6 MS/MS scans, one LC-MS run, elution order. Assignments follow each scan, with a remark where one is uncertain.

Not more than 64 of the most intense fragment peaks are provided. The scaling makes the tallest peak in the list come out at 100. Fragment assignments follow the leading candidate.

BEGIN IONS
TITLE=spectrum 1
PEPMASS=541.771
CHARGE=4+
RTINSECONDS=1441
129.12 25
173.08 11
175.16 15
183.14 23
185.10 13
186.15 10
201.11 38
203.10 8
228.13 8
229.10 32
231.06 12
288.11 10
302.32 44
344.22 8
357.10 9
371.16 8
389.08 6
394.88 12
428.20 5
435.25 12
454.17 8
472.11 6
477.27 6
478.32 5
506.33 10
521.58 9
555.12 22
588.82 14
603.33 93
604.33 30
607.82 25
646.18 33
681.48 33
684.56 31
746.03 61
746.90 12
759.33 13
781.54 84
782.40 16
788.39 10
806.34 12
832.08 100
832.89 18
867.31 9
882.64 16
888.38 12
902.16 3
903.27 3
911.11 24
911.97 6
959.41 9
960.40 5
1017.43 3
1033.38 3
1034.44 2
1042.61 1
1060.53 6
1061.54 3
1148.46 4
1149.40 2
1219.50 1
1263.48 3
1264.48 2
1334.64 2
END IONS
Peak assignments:
175.16 y1
435.25 y3
506.33 y4
788.39 y7
394.88 y7++
681.48 y12++
746.03 y13++
832.08 y15++
555.12 y15+++
882.64 y16++
588.82 y16+++
911.11 y17++
607.82 y17+++
646.18 y18+++
684.56 y19+++
229.10 b2
344.22 b3
902.16 y17-H2O++
201.11 a2
302.32 y5++ or b6++
521.58 y14+++ or b15+++
603.33 y5 or b6
781.54 y14++ or b15++
Sequence: LDDGTTAESTRNN[Deamidated]GKPALFR (confidence 90%); else LDDGTTAESTRN[Deamidated]NGKPALFR (confidence 10%)

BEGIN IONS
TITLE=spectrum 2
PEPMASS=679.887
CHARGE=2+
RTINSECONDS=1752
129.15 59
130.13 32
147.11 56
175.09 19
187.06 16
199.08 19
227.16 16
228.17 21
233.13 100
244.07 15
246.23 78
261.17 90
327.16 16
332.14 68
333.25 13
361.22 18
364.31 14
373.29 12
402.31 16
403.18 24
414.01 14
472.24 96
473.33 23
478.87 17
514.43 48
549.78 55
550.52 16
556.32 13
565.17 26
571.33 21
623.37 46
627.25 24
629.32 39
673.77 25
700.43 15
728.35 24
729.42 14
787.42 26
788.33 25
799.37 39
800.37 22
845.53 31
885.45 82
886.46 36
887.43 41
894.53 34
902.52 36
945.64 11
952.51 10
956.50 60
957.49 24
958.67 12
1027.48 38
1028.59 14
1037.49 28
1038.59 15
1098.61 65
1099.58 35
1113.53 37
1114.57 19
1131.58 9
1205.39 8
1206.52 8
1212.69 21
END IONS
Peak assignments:
147.11 y1
246.23 y2
472.24 y4
571.33 y5
885.45 y8
956.50 y9
478.87 y9++
1027.48 y10
514.43 y10++
1098.61 y11
549.78 y11++
623.37 y12++
261.17 b2
332.14 b3
403.18 b4
887.43 b9
1113.53 b11
1212.69 b12
129.15 y1-H2O
228.17 y2-H2O
244.07 b2-NH3
233.13 a2
473.33 y4 isotope
886.46 y8 isotope
957.49 y9 isotope
1028.59 y10 isotope
1099.58 y11 isotope
1114.57 b11 isotope
Sequence: LFAAAGQ[Deamidated]KVPEVK (confidence 90%)

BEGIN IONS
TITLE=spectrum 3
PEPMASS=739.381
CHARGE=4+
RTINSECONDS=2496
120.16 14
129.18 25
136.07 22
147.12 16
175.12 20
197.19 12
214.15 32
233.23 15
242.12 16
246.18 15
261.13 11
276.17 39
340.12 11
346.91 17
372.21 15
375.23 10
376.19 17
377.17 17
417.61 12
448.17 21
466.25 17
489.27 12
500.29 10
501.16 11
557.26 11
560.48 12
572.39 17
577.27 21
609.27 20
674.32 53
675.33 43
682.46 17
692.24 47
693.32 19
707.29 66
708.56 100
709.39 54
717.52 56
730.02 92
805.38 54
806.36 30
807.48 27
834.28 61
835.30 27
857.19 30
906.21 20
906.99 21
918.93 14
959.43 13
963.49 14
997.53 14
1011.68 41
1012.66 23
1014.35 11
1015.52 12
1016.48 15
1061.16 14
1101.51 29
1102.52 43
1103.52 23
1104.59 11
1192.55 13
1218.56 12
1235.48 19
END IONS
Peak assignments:
147.12 y1
609.27 y5
1192.55 y10
682.46 y12++
501.16 y13+++
857.19 y15++
963.49 y17++
1011.68 y18++
707.29 y19+++
372.21 b3
500.29 b5
557.26 b6
834.28 b8
417.61 b8++
466.25 b9++
129.18 y1-H2O
136.07 imm(Y)
835.30 b8 isotope
Sequence: YAHAGGYNPPIVVIHGNQVKDLPDSYK isolated at M+2 (confidence 95%)

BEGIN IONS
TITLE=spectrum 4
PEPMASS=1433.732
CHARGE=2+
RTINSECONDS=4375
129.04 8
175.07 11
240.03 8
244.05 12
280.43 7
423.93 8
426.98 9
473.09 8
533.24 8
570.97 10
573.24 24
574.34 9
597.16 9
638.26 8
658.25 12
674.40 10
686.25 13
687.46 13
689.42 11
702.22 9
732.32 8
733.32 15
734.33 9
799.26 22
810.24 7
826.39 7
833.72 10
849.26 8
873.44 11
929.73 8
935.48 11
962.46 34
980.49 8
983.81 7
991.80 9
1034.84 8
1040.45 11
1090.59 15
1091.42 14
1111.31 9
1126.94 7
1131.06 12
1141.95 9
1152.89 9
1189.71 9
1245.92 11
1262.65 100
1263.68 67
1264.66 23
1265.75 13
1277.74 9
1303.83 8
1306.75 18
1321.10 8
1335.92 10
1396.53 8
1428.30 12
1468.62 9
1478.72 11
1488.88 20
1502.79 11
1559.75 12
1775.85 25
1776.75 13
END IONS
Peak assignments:
733.32 y6
935.48 y8
1775.85 y16
573.24 b5
686.25 b6
962.46 b8
1090.59 b9
1502.79 b13
1559.75 y14-H2O
658.25 a6
175.07 y1 or a2
574.34 b5 isotope
734.33 y6 isotope
1776.75 y16 isotope
Sequence: AMLKELIYQPTLTEADLSDEQTVTR isolated at M+1 (confidence 90%)

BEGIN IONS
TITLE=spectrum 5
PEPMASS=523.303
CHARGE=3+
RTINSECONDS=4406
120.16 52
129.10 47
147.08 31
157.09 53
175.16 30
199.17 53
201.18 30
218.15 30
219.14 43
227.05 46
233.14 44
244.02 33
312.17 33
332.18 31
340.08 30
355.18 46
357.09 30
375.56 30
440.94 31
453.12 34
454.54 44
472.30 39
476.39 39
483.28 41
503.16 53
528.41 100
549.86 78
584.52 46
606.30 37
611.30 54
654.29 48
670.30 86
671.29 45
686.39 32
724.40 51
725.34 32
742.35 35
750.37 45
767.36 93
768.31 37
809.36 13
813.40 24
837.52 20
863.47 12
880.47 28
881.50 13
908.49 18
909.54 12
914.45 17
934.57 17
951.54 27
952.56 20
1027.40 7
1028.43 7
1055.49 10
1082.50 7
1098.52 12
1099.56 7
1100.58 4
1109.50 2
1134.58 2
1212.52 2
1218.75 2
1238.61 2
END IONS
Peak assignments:
147.08 y1
218.15 y2
355.18 y3
483.28 y4
654.29 y5
767.36 y6
880.47 y7
440.94 y7++
951.54 y8
476.39 y8++
1098.52 y9
549.86 y9++
606.30 y10++
244.02 b2
357.09 b3
914.45 b8
129.10 y1-H2O
863.47 y7-NH3
934.57 y8-NH3
120.16 imm(F)
768.31 y6 isotope
881.50 y7 isotope
952.56 y8 isotope
1099.56 y9 isotope
Sequence: QDIIFAILK[Carbamyl]QHAK (confidence 85%); else something unlisted (confidence 15%)

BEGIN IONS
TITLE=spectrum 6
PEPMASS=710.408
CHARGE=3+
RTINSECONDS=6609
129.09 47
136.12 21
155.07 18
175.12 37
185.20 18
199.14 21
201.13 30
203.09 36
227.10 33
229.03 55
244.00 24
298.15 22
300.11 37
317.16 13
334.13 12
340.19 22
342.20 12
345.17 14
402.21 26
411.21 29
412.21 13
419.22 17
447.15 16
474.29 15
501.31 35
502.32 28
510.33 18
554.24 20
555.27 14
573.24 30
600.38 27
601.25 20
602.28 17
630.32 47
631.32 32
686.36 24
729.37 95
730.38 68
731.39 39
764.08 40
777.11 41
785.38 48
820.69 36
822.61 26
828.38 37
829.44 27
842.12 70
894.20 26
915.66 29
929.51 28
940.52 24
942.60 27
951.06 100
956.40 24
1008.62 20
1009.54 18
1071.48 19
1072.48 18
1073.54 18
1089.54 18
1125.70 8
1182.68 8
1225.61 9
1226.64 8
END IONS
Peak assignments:
175.12 y1
345.17 y3
474.29 y4
573.24 y5
686.36 y6
785.38 y14++
842.12 y15++
915.66 y16++
951.06 y17++
1008.62 y18++
229.03 b2
300.11 b3
447.15 b4
828.38 b15++
201.13 a2
419.22 a4
Sequence: LDAFLASIRDVAK[Carbamyl]IVEVAR (confidence 75%); else something unlisted (confidence 25%)

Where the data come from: Proteolysis was carried out with trypsin. Spectra were acquired by HCD fragmentation; the instrument was Orbitrap Fusion. Fragment m/z values are accurate only to about 0.5.